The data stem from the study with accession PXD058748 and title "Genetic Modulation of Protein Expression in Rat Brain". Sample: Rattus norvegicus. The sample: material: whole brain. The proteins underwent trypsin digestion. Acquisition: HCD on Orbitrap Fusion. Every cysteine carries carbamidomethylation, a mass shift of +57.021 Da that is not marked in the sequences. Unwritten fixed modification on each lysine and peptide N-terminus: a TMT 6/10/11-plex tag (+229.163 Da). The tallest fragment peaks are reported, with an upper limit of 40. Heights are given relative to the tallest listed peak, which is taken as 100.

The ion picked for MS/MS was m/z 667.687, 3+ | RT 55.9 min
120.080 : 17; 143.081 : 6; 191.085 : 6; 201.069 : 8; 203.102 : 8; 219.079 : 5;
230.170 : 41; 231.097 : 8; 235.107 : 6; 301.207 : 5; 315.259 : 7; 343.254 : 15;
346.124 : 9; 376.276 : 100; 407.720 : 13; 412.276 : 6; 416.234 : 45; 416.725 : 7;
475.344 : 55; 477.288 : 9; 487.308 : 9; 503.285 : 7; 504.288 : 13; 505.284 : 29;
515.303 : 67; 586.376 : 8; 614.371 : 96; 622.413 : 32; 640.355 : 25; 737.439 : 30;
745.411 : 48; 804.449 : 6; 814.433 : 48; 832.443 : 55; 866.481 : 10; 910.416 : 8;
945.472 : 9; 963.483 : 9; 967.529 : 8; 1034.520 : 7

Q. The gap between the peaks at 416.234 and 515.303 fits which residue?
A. Gap 99.069: valine (V), residue mass 99.068.

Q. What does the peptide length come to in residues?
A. Number of residues: 14.

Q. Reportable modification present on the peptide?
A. No, none to report.

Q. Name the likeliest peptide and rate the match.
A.
- ADVVMSMATEDFVK 99%

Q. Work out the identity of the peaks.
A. Imm-F 120.080; internal MS-CO 191.085; internal MS-H2O 201.069; internal TE-CO 203.102; internal MS 219.079; cleaved tag 230.170; internal TE 231.097; b1 301.207; internal TED 346.124; y1 376.276; b2 416.234; y2 475.344; a3 487.308; b3 515.303; a4 586.376; b4 614.371; y3 622.413; y4 737.439; b5 745.411; a6 804.449; b6-H2O 814.433; b6 832.443; y5 866.481; b7-H2O 945.472; b7 963.483; y6 967.529; b8 1034.520

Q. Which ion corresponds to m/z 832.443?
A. Peak m/z 832.443 -> b6: the first 6 residues (ADVVMS), charge 1+.